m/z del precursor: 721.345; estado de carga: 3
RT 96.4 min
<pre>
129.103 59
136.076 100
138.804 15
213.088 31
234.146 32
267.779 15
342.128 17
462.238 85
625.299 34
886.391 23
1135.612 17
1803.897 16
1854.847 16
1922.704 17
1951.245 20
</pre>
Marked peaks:
imm Y	136.076
y4	462.238
y1-H2O	129.103
y5	625.299
y2	234.146
internal-PD	213.088
internal-PED	342.128
Putative peptide: LKPDIPEDTYMSFYPMSK
Posterior probability: 0.60

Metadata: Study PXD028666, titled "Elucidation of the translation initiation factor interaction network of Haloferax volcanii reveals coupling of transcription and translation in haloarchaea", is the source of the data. Material from Haloferax volcanii was analysed. Cleavage enzyme: trypsin. For these measurements the instrument was LTQ Orbitrap Velos and fragmentation was done by HCD.